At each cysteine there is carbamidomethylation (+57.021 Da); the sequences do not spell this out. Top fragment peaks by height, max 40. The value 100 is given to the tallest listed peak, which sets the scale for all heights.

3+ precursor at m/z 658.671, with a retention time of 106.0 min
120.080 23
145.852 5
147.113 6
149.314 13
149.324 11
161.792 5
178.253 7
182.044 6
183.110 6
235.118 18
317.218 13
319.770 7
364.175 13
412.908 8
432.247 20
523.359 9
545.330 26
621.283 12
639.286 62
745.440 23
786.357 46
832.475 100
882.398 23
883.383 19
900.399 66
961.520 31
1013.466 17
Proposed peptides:
1) HPFEQFNLESSLIDAVK: 0.99
Calculated mass: 1972.9894 Da; Intensity explained: 87%; Bond coverage: 11 of 16; Protein match: DEAD-box ATP-dependent RNA helicase CshB (cshB, A0A6G4Q2H8); Location: 4-20; Organism: Staphylococcus aureus; Measured neutral mass: 1972.991 Da
Marked peaks: 120.08 is imm(F) | 147.11 is y1 | 235.12 is b2 | 317.22 is y3 | 364.18 is b3-H2O | 432.25 is y4 | 545.33 is y5 | 621.28 is b5-H2O | 639.29 is b5 | 745.44 is y7 | 786.36 is b6 | 832.48 is y8 | 882.40 is b7-H2O | 883.38 is b7-NH3 | 900.40 is b7 | 961.52 is y9 | 1013.47 is b8

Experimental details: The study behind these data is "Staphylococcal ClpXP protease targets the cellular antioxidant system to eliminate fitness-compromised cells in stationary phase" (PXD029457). Species sampled: Staphylococcus aureus. The peptides come from proteins digested with trypsin. Which instrument? Orbitrap Fusion Lumos.